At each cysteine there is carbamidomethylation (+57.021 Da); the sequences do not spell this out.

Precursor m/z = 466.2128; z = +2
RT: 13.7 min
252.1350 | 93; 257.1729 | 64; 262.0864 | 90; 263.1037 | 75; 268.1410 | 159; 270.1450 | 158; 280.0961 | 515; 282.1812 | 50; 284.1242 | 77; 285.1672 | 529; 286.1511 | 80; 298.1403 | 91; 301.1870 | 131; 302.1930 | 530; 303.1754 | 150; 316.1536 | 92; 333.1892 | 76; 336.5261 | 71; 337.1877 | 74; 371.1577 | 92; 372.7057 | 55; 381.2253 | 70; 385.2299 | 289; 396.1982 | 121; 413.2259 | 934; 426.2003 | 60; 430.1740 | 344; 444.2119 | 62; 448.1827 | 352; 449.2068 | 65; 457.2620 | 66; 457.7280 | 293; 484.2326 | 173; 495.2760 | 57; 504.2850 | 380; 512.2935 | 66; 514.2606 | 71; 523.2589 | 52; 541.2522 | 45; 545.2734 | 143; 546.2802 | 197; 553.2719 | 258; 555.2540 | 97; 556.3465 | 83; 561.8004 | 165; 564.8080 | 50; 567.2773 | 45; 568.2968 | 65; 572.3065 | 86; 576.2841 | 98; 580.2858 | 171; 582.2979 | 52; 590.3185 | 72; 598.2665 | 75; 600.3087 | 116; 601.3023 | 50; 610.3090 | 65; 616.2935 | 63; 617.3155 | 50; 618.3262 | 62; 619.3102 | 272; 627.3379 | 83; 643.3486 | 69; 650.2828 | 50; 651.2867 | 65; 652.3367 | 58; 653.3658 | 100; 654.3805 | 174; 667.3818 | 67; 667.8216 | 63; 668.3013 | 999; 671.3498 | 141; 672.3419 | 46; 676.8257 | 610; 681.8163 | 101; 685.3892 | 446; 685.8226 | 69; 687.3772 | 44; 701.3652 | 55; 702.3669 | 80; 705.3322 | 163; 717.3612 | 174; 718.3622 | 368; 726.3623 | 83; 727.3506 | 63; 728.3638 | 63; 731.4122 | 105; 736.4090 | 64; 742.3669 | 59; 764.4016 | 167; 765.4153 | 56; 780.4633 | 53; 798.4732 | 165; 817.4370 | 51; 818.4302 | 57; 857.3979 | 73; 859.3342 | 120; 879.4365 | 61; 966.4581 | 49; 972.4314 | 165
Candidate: unknown
Observed mass: 930.411 Da

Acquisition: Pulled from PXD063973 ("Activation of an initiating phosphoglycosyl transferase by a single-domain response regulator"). Species sampled: Myxococcus xanthus DK 1622. Proteolytic enzyme: trypsin. Instrument: Orbitrap Exploris 480, HCD.